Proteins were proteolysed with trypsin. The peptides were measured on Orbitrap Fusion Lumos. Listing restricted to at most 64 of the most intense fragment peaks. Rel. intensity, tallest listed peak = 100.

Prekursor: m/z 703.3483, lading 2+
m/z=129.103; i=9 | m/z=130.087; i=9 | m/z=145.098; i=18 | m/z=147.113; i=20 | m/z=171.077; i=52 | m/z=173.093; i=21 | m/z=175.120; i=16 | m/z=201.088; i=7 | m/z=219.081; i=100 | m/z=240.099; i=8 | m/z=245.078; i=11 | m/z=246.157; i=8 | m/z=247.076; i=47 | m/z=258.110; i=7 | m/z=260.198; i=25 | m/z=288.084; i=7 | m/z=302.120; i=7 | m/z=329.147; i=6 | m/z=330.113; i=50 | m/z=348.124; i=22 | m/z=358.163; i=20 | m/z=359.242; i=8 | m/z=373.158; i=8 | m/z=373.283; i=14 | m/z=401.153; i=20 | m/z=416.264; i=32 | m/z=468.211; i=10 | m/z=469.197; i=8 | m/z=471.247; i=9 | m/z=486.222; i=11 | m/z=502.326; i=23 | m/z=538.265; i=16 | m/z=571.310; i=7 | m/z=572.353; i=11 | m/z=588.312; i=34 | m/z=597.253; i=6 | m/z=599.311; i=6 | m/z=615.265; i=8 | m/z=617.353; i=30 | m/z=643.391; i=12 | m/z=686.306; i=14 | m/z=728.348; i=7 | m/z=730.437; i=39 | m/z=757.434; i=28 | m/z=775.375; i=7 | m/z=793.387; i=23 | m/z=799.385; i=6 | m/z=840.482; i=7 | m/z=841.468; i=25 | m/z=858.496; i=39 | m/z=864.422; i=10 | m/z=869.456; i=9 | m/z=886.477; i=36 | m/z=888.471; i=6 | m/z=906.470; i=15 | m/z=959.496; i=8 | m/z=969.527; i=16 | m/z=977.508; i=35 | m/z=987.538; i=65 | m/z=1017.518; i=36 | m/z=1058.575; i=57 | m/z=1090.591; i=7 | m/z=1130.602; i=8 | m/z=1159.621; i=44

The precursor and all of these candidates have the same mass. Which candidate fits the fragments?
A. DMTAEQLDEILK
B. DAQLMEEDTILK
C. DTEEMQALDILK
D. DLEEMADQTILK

A (DMTAEQLDEILK). How many b and y ions match? 12 for A, 3 for B, 3 for C and 4 for D.

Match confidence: almost certain, 99%
Peak labels:
a2 219.081
y8 987.538
y9 1058.575
b3-H2O 330.113
b2 247.076
y10 1159.621
y6 730.437
y7 858.496
y5 617.353
y2 260.198
y7-NH3 841.468
y4 502.326
b3 348.124
int. TA 173.093
y1 147.113
b4-H2O 401.153
int. LDE 358.163
int. TA-CO 145.098
y8-H2O 969.527
y3 373.283
int. DE 245.078
int. EQLD 486.222
int. LDEI 471.247
y1-H2O 129.103
y1-NH3 130.087
int. EQ-H2O 240.099
int. EQ 258.110
y7-H2O 840.482
int. AE 201.088
y10-H2O 2+ 571.310
int. AEQ 329.147